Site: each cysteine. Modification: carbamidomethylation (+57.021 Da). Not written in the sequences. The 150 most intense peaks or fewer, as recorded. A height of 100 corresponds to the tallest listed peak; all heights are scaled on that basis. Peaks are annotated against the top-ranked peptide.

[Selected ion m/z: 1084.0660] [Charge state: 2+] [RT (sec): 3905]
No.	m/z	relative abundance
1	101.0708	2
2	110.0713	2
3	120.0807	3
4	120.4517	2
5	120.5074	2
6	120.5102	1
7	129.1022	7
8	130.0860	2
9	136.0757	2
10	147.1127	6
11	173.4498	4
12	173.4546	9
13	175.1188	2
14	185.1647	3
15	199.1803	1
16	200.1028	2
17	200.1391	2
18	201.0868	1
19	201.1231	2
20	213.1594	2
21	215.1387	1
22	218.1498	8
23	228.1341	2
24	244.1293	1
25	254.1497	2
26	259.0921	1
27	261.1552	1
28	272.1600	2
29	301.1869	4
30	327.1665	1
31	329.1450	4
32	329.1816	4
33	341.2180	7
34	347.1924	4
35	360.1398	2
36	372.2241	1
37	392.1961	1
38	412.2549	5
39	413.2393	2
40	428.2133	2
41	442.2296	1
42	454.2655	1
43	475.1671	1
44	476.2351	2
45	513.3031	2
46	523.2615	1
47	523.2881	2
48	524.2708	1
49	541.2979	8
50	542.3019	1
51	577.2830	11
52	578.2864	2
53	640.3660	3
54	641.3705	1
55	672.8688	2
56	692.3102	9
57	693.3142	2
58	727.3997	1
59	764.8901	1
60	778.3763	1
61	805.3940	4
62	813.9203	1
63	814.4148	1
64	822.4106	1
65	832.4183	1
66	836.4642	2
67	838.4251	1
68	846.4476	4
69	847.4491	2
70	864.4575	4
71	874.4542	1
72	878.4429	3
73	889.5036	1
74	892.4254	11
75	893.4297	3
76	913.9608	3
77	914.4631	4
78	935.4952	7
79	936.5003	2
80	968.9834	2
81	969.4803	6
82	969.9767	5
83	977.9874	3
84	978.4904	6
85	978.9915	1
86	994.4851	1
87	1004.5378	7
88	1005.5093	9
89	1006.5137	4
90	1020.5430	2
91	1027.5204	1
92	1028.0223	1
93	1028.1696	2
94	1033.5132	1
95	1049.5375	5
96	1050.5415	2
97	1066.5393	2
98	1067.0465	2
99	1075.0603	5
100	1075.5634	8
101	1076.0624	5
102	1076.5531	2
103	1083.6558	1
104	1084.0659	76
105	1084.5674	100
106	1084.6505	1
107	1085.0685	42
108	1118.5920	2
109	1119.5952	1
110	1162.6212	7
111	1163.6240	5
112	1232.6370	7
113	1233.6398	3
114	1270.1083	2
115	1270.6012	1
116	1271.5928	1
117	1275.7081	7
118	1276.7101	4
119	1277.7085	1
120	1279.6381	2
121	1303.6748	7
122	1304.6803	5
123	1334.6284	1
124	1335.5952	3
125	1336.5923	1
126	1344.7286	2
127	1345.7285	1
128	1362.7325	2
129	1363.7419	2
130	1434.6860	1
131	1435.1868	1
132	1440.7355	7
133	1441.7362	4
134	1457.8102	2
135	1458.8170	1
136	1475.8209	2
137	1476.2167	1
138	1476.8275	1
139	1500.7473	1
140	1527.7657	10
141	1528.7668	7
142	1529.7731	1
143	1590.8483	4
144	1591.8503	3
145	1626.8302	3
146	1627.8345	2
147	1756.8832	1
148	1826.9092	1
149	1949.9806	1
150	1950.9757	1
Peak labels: 1084.5674 (precursor++ 13C), 1084.0659 (precursor++), 1085.0685 (precursor++ 13C2), 577.2830 (y5), 892.4254 (y8), 1527.7657 (y14), 692.3102 (y6), 1005.5093 (y9), 541.2979 (b5), 1075.5634 (precursor-H2O++ 13C), 218.1498 (y2), 935.4952 (b9), 1232.6370 (y11), 1162.6212 (b11), 1303.6748 (y12), 1275.7081 (b12), 129.1022 (y1-H2O), 341.2180 (b3), 1528.7668 (y14 13C), 1440.7355 (y13), 978.4904 (y18++ 13C), 969.4803 (y18-NH3++), 147.1127 (y1), 1304.6803 (y12 13C), 1075.0603 (precursor-H2O++), 1076.0624 (precursor-H2O++ 13C2), 412.2549 (b4), 969.9767 (y18-NH3++ 13C), 1163.6240 (b11 13C), 1049.5375 (b10), 347.1924 (y3), 864.4575 (b8), 1276.7101 (b12 13C), 914.4631 (y17++ 13C), 1590.8483 (b15), 329.1816 (y3-H2O), 1441.7362 (y13 13C), 1006.5137 (y9 13C), 846.4476 (b16++), 805.3940 (y7), 329.1450 (int(QAE)), 977.9874 (y18++), 893.4297 (y8 13C), 1233.6398 (y11 13C), 913.9608 (y17++), 185.1647 (a2), 1591.8503 (b15 13C), 1626.8302 (y15), 640.3660 (b6), 878.4429 (y16++), 213.1594 (b2), 476.2351 (y4), 513.3031 (a5), 1627.8345 (y15 13C), 1457.8102 (b14-H2O), 936.5003 (b9 13C), 428.2133 (int(VQAE)), 1118.5920 (y10), 836.4642 (a8), 228.1341 (int(VQ)), 110.0713 (Imm-H), 693.3142 (y6 13C), 578.2864 (y5 13C), 968.9834 (y18-H2O++), 201.1231 (y2-NH3), 1344.7286 (b13-H2O), 360.1398 (int(TEE)), 200.1028 (int(QA)), 1475.8209 (b14), 523.2881 (b5-H2O), 1363.7419 (b13 13C), 1050.5415 (b10 13C), 672.8688 (b13-H2O++), 130.0860 (y1-NH3), 101.0708 (Imm-Q), 200.1391 (y2-H2O), 1362.7325 (b13), 1028.0223 (y19++ 13C), 978.9915 (y18++ 13C2), 1458.8170 (b14-H2O 13C), 727.3997 (b7), 1476.8275 (b14 13C), 475.1671 (int(DTEE)), 1277.7085 (b12 13C2), 1950.9757 (b18 13C), 542.3019 (b5 13C), 524.2708 (b5-NH3), 814.4148 (y15++ 13C), 813.9203 (y15++), 641.3705 (b6 13C), 259.0921 (int(EE)), 1119.5952 (y10 13C), 1949.9806 (b18), 201.0868 (int(AE)), 1826.9092 (y17), 1529.7731 (y14 13C2), 1027.5204 (y19++), 1345.7285 (b13-H2O 13C)
Proposed peptide: LVQAEVSHANILSIDTEEAK
Posterior probability: 99%
Close rivals: -
Mods: none | Calculated monoisotopic mass: 2166.1168 Da | Error: +0.3 ppm | Bond coverage: 19 of 19 | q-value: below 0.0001 | Protein match: Aldehyde oxidoreductase (SMUL_2101, A0AA86AMD8) | Location: 212-231 | Order not shown by the fragments: none

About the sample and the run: Species listed for the study: Sulfurospirillum multivorans and Sulfurospirillum cavolei NBRC 109482. The sample: material: cells; extract: crude extract, short SDS gel cleanup. The digestion used trypsin. Peptides were fragmented with HCD and the spectra were recorded on Orbitrap Fusion.